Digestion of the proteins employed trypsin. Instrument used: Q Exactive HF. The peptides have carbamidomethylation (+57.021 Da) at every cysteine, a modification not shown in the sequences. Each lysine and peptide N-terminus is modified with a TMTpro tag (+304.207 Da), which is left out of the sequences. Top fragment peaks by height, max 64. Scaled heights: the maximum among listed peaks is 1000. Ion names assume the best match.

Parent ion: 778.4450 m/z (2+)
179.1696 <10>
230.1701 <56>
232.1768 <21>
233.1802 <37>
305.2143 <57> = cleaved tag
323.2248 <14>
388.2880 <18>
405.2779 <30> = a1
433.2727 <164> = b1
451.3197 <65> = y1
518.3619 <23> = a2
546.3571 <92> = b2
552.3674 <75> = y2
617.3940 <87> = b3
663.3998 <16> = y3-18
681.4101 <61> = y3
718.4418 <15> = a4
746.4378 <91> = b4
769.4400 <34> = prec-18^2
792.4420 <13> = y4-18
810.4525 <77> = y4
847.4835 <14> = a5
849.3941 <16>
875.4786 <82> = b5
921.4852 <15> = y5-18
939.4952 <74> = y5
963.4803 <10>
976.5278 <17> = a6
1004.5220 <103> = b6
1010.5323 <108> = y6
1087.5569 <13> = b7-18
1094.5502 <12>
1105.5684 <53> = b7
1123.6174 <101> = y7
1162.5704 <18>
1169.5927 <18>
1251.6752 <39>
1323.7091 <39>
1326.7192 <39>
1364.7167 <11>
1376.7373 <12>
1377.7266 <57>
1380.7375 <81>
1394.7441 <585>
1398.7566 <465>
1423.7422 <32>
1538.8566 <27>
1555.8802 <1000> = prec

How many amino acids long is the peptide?
A total of 8 residues.

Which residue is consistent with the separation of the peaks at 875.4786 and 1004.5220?
The two peaks differ by 129.0434; this matches glutamate (E), residue mass 129.0426.

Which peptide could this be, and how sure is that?
QLAEEETK
ID confidence: 0.99

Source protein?
E3 ubiquitin-protein ligase HUWE1 (Huwe1, P51593), residues 2773 to 2780 (not unique: other genes encoding it, 1).

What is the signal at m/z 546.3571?
The signal at m/z 546.3571 corresponds to b2, namely the first 2 residues (QL), charge 1+.

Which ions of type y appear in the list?
y1, y2, y3, y4, y5, y6 and y7.